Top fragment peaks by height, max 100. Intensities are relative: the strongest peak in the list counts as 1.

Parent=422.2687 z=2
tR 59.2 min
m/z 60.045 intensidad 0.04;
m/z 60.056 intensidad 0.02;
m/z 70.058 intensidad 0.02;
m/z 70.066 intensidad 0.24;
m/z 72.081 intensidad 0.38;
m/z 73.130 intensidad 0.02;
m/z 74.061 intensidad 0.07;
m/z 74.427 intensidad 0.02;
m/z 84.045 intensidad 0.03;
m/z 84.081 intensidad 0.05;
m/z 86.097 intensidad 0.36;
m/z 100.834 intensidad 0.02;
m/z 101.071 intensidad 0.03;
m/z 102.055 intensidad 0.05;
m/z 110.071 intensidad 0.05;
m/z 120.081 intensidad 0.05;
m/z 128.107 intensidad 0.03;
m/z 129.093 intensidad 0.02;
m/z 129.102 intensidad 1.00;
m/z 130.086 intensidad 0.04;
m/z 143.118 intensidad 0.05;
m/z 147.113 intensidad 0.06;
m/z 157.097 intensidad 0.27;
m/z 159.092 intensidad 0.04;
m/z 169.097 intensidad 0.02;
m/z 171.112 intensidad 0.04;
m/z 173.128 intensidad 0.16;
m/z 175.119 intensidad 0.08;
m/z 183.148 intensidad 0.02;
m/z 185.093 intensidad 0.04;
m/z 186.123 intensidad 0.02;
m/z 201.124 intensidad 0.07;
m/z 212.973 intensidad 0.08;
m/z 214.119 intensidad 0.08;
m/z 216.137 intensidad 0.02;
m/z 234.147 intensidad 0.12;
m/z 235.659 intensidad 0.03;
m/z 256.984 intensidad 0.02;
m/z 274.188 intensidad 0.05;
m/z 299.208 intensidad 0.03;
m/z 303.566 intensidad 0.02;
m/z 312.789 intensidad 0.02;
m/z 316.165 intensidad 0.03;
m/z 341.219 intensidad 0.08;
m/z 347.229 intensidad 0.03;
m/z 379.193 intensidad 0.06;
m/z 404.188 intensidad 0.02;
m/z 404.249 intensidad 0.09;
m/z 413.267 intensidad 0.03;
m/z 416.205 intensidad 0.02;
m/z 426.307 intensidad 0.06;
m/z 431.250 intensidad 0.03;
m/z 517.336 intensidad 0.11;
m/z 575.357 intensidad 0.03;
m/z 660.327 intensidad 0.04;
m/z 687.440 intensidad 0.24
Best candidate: GVGLLGISK (confidence 0.99)
Calculated mass: 842.5226 Da
Mass error: +0.3 ppm
Explained intensity: 70%
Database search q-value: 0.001
Order not shown by the fragments: G1-V2
Peak labels: [(147.113, "y1"), (234.147, "y2"), (347.229, "y3"), (404.249, "y4"), (517.336, "y5"), (687.440, "y7"), (157.097, "b2"), (214.119, "b3"), (130.086, "y1-NH3"), (216.137, "y2-H2O"), (129.102, "a2"), (186.123, "a3"), (413.267, "parent-H2O^2+"), (143.118, "internal GL-CO"), (171.112, "internal GL"), (173.128, "internal IS-CO"), (201.124, "internal IS"), (341.219, "internal GLLG"), (60.045, "imm(S)"), (72.081, "imm(V)"), (84.081, "imm(K-NH3)"), (86.097, "imm(L/I)")]

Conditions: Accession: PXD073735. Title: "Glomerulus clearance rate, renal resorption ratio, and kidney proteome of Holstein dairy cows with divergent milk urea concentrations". Sample: Bos taurus. Conditions of this sample: strain: German Holstein; material: kidney cortex and medulla; medium: total mixed ration, 15% crude protein. Peptides were generated by digestion with trypsin. Which instrument? Q Exactive HF.